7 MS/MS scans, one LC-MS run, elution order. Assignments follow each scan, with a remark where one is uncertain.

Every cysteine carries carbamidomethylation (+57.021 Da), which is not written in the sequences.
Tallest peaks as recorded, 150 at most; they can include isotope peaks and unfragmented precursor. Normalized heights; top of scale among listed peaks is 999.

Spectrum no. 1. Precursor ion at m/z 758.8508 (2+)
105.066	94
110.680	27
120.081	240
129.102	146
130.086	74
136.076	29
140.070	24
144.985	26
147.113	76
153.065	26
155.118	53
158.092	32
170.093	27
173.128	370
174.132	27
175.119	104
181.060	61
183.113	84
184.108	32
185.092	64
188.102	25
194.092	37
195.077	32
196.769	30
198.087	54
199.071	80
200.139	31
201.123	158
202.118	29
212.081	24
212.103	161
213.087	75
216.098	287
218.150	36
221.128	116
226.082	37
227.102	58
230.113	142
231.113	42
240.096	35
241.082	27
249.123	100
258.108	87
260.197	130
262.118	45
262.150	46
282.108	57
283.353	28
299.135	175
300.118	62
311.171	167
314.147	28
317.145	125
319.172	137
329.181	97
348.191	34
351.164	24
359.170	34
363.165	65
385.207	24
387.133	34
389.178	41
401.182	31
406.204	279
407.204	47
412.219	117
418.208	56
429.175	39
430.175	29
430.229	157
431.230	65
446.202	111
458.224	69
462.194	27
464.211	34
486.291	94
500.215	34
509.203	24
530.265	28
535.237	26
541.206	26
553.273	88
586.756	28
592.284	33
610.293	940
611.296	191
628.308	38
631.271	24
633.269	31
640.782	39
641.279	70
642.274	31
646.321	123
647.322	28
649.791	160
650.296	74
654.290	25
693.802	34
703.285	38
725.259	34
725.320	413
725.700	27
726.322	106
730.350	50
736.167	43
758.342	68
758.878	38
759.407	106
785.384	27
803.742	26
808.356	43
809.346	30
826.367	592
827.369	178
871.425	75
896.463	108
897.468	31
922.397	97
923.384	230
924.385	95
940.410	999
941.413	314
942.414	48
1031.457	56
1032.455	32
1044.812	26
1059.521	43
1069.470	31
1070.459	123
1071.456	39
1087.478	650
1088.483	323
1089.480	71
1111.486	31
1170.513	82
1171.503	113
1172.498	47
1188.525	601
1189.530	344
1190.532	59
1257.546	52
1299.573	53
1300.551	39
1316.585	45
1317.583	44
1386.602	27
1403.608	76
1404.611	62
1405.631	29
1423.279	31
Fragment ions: none made
Plausible peptides: no peptide assigned

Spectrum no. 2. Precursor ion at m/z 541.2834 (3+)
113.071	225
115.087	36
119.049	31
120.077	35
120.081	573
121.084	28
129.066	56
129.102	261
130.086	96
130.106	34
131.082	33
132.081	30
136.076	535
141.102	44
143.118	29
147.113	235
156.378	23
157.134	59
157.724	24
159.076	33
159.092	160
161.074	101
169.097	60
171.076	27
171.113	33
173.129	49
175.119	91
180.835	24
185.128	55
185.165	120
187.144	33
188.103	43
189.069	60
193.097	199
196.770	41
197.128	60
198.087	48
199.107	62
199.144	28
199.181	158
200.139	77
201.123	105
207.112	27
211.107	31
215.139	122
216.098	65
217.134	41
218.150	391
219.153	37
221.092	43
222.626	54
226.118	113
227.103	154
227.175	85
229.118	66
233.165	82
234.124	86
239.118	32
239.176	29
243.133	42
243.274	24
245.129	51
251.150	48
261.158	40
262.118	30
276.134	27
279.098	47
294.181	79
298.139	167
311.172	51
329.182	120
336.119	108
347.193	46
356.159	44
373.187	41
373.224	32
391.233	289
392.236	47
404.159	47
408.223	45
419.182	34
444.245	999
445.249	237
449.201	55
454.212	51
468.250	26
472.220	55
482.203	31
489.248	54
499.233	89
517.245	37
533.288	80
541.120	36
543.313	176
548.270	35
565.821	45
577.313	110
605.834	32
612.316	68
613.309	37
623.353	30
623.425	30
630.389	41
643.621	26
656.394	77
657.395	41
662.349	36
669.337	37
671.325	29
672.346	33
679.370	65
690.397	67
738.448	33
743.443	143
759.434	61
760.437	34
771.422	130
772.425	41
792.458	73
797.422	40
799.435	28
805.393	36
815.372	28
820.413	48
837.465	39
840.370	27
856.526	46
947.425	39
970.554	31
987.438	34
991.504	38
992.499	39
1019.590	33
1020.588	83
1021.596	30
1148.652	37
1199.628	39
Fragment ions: none made
Plausible peptides: no peptide assigned
Part of the spectrum fits: NFKPANNFLWPFK (3+), giving 147.113 y1 | 262.118 b2 | 294.181 y2 | 391.233 y3 | 577.313 y4 | 672.346 b6 | 690.397 y5 | 837.465 y6

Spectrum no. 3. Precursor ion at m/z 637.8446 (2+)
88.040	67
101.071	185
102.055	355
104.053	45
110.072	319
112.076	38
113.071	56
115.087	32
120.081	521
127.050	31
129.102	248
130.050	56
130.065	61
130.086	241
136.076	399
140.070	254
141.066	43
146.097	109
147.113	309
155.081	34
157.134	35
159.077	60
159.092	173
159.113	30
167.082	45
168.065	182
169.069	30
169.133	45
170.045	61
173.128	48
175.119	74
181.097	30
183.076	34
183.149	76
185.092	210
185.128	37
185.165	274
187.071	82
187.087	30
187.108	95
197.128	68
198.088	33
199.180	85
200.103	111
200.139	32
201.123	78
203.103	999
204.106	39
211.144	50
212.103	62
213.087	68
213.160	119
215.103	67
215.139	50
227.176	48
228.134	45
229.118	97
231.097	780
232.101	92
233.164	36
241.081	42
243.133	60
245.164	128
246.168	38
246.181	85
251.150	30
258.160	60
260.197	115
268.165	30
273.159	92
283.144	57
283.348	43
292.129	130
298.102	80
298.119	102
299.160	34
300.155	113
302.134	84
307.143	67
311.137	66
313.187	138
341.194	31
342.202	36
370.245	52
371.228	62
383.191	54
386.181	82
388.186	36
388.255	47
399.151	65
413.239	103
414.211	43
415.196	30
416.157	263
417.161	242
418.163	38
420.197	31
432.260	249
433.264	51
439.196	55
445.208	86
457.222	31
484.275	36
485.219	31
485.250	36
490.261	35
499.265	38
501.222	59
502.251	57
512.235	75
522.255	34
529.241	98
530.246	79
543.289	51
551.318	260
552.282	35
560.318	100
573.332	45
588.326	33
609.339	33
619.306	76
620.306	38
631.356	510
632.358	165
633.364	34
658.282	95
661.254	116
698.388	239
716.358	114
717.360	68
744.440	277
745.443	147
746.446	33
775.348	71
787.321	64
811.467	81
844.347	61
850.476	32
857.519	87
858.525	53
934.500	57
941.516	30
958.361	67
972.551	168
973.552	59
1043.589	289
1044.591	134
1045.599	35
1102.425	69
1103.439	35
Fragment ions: none made
Plausible peptides: unidentified
Part of the spectrum fits: DYHIEEGEELFYQLK (3+), giving 147.113 y1 | 260.197 y2 | 388.255 y3 | 416.157 b3 | 529.241 b4 | 551.318 y4 | 658.282 b5 | 698.388 y5 | 787.321 b6 | 811.467 y6 | 844.347 b7 | 1102.425 b9

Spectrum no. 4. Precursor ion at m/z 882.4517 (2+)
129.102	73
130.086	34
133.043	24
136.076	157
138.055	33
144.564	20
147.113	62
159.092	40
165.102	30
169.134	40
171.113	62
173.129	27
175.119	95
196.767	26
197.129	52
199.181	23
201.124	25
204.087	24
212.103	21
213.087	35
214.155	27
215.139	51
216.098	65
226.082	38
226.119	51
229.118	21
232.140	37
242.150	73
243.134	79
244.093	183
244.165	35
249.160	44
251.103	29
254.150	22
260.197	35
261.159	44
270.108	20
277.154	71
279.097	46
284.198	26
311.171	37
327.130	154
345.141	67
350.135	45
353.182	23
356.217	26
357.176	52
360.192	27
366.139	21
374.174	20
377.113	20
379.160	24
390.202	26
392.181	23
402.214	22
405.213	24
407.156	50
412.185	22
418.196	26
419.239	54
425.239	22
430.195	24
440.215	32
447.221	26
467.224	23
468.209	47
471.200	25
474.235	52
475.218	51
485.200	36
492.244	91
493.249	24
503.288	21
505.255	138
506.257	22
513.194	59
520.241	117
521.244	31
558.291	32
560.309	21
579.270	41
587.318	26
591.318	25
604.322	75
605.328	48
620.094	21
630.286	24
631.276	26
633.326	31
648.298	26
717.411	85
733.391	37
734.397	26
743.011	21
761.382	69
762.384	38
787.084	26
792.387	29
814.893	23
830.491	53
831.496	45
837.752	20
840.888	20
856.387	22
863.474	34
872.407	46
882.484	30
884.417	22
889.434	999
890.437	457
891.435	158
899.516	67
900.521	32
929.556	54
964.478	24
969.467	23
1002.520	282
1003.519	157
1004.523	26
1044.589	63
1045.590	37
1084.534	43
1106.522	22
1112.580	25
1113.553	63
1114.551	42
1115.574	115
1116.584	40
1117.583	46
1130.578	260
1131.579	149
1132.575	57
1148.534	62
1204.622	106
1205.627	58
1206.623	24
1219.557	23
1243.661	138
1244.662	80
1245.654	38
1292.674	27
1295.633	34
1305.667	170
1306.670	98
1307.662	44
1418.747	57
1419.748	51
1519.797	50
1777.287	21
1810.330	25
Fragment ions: none made
Plausible peptides: not identified

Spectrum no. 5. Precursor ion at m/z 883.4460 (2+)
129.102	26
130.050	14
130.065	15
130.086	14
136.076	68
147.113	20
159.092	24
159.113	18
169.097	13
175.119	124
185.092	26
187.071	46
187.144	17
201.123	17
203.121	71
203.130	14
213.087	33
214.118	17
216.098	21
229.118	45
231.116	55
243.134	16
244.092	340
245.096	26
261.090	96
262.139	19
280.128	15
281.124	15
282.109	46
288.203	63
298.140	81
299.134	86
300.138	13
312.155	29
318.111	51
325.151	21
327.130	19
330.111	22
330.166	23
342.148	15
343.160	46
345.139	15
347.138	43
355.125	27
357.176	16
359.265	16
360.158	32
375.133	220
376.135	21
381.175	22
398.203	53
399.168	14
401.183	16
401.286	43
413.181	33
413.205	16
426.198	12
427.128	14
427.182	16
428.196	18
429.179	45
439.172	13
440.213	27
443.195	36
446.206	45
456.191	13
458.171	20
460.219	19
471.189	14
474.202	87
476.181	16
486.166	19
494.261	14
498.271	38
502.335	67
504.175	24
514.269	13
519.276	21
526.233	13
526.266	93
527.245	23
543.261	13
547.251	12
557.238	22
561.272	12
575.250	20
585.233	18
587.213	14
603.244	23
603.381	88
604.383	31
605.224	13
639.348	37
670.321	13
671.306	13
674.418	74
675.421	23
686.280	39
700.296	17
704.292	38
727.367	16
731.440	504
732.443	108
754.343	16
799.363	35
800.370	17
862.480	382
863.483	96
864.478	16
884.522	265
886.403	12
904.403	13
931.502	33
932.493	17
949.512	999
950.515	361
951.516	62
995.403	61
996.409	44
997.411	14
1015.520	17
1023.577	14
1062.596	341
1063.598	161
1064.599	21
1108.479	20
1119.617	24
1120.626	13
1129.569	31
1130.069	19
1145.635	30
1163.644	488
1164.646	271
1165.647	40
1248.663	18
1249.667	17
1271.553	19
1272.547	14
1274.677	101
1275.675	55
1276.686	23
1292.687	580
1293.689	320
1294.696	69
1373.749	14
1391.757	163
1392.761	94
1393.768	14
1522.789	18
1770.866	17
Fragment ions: none made
Plausible peptides: no reliable match

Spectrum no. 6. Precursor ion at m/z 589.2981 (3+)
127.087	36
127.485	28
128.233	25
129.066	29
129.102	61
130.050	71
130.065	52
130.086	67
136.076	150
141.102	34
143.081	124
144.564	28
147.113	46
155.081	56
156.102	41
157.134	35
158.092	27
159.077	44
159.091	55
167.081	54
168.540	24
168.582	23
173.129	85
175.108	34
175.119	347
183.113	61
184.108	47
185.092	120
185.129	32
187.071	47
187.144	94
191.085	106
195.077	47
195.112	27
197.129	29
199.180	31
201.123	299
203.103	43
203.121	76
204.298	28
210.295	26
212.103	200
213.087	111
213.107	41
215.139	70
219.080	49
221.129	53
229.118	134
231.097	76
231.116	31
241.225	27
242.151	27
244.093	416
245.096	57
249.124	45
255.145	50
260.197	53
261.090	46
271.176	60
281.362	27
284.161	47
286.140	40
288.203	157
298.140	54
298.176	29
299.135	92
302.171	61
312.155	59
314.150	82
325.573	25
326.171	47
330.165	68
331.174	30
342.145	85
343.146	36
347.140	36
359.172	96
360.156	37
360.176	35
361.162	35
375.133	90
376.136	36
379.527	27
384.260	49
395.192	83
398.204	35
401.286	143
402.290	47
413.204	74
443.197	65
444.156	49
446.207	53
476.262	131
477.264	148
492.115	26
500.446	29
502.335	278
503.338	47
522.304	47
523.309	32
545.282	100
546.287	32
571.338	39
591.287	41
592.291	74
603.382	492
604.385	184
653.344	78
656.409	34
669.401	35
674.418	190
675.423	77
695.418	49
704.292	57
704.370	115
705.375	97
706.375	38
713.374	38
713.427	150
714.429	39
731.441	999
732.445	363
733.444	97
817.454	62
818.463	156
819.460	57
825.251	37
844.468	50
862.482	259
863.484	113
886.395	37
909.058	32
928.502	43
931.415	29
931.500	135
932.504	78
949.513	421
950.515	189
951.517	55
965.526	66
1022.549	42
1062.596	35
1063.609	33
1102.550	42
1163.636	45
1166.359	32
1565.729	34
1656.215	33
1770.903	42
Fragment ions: none made
Plausible peptides: not identified

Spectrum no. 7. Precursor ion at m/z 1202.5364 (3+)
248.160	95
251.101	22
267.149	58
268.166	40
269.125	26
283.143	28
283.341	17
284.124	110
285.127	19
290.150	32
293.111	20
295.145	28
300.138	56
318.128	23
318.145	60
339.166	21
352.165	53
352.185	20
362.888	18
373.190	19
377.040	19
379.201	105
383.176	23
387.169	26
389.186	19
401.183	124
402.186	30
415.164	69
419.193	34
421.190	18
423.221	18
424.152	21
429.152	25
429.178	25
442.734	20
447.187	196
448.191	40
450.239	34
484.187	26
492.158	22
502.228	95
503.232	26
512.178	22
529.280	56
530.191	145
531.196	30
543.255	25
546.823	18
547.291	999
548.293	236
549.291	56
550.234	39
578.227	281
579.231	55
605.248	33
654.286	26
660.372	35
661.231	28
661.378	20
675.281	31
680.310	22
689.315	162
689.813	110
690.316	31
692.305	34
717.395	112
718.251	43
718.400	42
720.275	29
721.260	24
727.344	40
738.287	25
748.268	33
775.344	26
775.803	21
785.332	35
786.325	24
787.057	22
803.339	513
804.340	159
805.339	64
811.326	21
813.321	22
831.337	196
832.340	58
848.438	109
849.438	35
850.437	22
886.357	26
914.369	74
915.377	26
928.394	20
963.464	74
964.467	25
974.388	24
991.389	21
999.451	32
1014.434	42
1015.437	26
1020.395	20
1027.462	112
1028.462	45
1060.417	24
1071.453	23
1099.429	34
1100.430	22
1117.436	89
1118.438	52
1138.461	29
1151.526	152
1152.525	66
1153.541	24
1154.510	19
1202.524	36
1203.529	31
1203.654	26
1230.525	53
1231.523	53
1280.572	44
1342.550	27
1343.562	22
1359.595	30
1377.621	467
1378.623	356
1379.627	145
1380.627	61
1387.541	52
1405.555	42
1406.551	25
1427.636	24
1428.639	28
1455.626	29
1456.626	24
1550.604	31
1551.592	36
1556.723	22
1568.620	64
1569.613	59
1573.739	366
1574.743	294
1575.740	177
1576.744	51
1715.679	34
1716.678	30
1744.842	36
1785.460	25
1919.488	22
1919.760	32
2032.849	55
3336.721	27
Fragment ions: none made
Plausible peptides: none found

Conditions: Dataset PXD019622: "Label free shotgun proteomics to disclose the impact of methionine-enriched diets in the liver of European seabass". Sample source (organism): Dicentrarchus labrax. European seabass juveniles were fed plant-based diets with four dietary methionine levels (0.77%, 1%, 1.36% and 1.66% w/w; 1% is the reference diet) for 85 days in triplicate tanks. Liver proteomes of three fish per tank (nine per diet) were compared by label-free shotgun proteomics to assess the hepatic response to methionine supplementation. Sample conditions: material: liver; time: 85 days of feeding. Proteins were subjected to digestion with trypsin. MS used: Q Exactive.